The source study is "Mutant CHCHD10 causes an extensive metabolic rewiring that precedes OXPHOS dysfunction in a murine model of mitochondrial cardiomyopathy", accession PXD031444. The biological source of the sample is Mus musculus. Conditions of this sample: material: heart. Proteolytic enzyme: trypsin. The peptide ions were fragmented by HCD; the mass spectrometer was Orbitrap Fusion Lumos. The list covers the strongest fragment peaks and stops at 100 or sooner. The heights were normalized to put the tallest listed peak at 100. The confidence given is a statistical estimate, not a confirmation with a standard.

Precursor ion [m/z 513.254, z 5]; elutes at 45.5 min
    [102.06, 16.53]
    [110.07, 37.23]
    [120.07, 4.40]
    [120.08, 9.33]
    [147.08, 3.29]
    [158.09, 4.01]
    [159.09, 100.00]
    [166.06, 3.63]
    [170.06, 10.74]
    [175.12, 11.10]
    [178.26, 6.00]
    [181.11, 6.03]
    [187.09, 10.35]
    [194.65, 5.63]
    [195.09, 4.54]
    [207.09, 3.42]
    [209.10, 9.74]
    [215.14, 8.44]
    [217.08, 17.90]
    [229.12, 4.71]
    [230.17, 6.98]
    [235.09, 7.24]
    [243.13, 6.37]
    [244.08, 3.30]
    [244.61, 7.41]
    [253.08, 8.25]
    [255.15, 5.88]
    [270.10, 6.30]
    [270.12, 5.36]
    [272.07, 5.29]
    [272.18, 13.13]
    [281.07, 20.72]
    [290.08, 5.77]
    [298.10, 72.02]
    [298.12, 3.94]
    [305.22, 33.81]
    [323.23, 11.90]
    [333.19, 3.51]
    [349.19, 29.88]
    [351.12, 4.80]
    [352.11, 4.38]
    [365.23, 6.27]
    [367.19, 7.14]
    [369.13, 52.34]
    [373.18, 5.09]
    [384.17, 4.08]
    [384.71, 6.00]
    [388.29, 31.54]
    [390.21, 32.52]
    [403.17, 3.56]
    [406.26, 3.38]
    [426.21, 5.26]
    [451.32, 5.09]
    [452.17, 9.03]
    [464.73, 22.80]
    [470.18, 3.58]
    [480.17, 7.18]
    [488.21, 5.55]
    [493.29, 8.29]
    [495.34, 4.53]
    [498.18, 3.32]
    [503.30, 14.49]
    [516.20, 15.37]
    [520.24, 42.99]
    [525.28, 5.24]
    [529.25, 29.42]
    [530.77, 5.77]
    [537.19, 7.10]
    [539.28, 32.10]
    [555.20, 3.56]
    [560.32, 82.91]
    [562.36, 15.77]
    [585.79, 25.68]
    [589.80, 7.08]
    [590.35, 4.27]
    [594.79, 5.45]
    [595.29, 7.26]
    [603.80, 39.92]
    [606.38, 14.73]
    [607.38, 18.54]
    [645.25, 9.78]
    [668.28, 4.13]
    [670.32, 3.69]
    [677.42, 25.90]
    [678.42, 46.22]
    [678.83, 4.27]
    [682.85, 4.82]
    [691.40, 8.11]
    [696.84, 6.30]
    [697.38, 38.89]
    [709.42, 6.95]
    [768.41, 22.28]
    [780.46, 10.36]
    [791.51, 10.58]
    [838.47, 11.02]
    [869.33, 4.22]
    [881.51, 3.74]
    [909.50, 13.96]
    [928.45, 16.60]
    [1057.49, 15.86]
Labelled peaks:
y1 +R: 175.12
y3 +GT: 333.19
y4 +G: 390.21
y5 +I: 503.30
y6 +G: 560.32
y7 +H: 697.38
y7++: 349.19
y8 +A: 768.41
y8++: 384.71
y9 +C(cam): 928.45
y9++: 464.73
y10 +E: 1057.49
y10++: 529.25
y11++ +I: 585.79
y12++ +W: 678.83
b2 +C(cam)H: 298.10
b3 +A: 369.13
b4 +F: 516.20
b5 +E: 645.25
b6++ +K(tmtpro): 539.28
b7++ +E: 603.80
b8++ +W: 696.84
y1-NH3: 158.09
y4-NH3: 373.18
y10-H2O++: 520.24
y12-NH3++: 670.32
b3-H2O: 351.12
b6-NH3++: 530.77
b7-H2O++: 594.79
b7-NH3++: 595.29
a2: 270.10
a4: 488.21
int(HA-CO): 181.11
int(HG): 195.09
int(HA): 209.10
int(IE-CO): 215.14
int(IE): 243.13
int(EC(cam)-H2O): 272.07
int(EC(cam)): 290.08
int(IEC(cam)): 403.17
int(EC(cam)AH): 498.18
int(EK(tmtpro)): 562.36
int(EK(tmtpro)E): 691.40
int(FEK(tmtpro)): 709.42
int(AFEK(tmtpro)): 780.46
int(FEK(tmtpro)E): 838.47
imm. E: 102.06
imm. H: 110.07
imm. F: 120.08
imm. W: 159.09
tag ion: 305.22
Assignment: C(cam)HAFEK(tmtpro)EWIEC(cam)AHGIGGTR
Estimated probability: 0.99
Mods: carbamidomethylation on C1, a TMTpro tag on K6 and carbamidomethylation on C11; Chemical formula: C105[13C]7H169N31[15N]2O32S2; Theoretical neutral mass: 2561.2228 Da; Bonds covered: 16 of 18; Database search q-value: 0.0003; Species: Mus musculus; Measured neutral mass: 2561.234 Da